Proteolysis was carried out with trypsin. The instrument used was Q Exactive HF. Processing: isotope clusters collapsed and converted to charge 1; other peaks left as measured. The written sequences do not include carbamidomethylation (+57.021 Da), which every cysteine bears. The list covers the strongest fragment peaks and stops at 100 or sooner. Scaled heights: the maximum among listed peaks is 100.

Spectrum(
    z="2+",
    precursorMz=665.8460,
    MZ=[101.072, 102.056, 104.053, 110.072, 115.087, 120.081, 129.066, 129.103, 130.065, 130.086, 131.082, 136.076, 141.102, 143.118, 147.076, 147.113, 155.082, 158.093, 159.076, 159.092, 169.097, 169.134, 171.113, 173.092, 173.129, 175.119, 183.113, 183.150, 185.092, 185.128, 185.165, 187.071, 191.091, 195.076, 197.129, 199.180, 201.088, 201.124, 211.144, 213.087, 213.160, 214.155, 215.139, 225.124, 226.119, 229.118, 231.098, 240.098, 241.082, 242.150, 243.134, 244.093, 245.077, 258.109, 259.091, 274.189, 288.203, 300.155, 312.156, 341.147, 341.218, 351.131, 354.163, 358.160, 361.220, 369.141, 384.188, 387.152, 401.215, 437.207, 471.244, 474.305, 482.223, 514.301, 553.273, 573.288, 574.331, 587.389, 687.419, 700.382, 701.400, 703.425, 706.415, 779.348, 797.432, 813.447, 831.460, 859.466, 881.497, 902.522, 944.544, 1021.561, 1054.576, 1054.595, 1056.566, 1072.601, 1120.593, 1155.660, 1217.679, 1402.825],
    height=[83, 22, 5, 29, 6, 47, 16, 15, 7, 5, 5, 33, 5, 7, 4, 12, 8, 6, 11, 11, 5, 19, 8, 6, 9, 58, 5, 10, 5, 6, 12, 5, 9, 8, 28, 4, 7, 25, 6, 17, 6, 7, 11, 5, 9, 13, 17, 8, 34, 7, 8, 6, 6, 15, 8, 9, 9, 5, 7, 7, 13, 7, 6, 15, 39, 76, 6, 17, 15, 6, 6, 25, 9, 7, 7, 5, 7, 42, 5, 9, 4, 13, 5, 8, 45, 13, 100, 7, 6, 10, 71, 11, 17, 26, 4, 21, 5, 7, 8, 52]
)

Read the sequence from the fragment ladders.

Precursor m/z 665.8460, charge 2+, neutral mass 1329.677 Da.

y series, reading in from the C-terminus, initial value water plus a proton (19.018):
y1 175.119: +156.101 = R
y2 274.189: +99.070 = V
y3 361.220: +87.031 = S
y4 474.305: +113.085 = L/I
y5 587.389: +113.084 = L/I
y7 831.460: +244.071 = a gap, perhaps D + E, or M(+15.99) + P
y8 944.544: +113.084 = L/I
y9 1072.601: +128.057 = Q
How far from the last y ion to MH+? 258.08 = a mass that would fit E + E

b ladder (N-terminus first), start = proton (1.007):
b2 259.091: +258.084 = a mass that would fit E + E
b3 387.152: +128.061 = Q

From these steps alone: <gap 258.084>QL<gap 244.071>LLSVR. L stands for leucine or isoleucine, which have the same mass.

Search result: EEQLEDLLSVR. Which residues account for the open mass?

- EE: calculated 258.085, observed 258.084
- ED: calculated 244.070, observed 244.071
Its calculated mass is 1329.678 Da, and the precursor gives 1329.677.

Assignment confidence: 99%
Fragment annotation: 101.07 is Imm-Q | 102.06 is a1 | 158.09 is y1-NH3 | 175.12 is y1 | 231.10 is a2 | 241.08 is b2-H2O | 259.09 is b2 | 274.19 is y2 | 358.16 is internal LED | 361.22 is y3 | 369.14 is b3-H2O | 387.15 is b3 | 471.24 is internal LEDL | 474.31 is y4 | 482.22 is b4-H2O | 587.39 is y5 | 813.45 is y7-H2O | 831.46 is y7 | 944.54 is y8 | 1054.60 is y9-H2O | 1072.60 is y9